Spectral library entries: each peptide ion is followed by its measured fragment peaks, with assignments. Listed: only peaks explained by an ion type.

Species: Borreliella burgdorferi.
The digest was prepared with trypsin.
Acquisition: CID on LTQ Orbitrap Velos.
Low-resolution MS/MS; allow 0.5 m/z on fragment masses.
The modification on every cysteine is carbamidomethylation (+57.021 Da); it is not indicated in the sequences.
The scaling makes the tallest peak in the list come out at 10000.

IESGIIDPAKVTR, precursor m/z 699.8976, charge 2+
243.2 ... 233 = b2
258.2 ... 219 = y2-H2O
369.3 ... 374 = b4-H2O
375.3 ... 352 = y3
387.3 ... 354 = b4
450.3 ... 214 = y8++
472.4 ... 641 = a5
482.2 ... 562 = b5-H2O
486.3 ... 359 = y4-NH3
500.3 ... 653 = b5
503.4 ... 259 = y4
535.3 ... 673 = y10++
579.0 ... 10000 = y11++
585.4 ... 218 = a6
613.4 ... 301 = b6
643.5 ... 1698 = y12++
671.5 ... 8057 = y6
672.5 ... 2098 = y6 M+1
690.8 ... 2234 = precursor-H2O++
710.4 ... 281 = b7-H2O
728.5 ... 934 = b7
729.4 ... 205 = b7 M+1
786.5 ... 3486 = y7
787.5 ... 1138 = y7 M+1
899.5 ... 5635 = y8
900.5 ... 1971 = y8 M+1
1012.6 ... 397 = y9
1069.7 ... 372 = y10
1156.7 ... 1350 = y11
1157.7 ... 717 = y11 M+1
1224.7 ... 210 = b12
Probability: 0.99